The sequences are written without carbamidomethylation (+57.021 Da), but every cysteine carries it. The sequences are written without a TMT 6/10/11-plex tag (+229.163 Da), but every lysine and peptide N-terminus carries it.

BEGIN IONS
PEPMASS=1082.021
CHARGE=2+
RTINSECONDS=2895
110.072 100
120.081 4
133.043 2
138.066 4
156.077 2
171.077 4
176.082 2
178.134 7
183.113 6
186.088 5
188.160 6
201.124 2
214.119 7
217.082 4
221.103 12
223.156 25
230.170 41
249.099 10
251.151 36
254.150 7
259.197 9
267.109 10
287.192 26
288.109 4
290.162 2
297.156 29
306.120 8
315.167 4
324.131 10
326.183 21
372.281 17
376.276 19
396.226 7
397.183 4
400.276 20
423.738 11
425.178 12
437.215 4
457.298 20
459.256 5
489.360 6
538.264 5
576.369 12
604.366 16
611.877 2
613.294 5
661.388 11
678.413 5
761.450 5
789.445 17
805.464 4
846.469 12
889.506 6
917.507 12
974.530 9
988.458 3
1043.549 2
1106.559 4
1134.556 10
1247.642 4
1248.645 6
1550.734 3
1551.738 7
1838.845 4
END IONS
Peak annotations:
326.183: y3
613.294: y6
287.192: b1
400.276: b2
457.298: b3
604.366: b4
661.388: b5
789.445: b6
846.469: b7
917.507: b8
974.530: b9
1134.556: b10
1247.642: b11
437.215: y4-H2O
259.197: a1
372.281: a2
576.369: a4
761.450: a6
889.506: a8
1106.559: a10
183.113: int. LS-H2O
186.088: int. GQ
201.124: int. LS
217.082: int. TD
223.156: int. HL-CO
249.099: int. EH-H2O
251.151: int. HL
267.109: int. EH
306.120: int. GEH-H2O
324.131: int. GEH
425.178: int. TGEH
110.072: immonium H
120.081: immonium F
133.043: immonium C(cam)
230.170: tag ion
1248.645: b11 M+1
Top candidate: GIGFGQGAGCLSTDTGEHLG
Confidence: very strong, 99%
Modified residues: only the fixed ones; Matched intensity: 75%; Bond coverage: 13 of 19; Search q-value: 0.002; Organism: Mus musculus

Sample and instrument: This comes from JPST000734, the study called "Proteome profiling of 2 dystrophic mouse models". The specimen is from Mus musculus. Conditions of this sample: strain: C57BL/6 background; material: tibialis anterior muscle; health: mixed: healthy and Duchenne muscular dystrophy models; time: 16 weeks of age; multiplexed genotypes: wild type, mdx, mdx52 (3 mice each); fraction: IEF fraction 35. Digestion protease: trypsin. Setup: Q Exactive, HCD.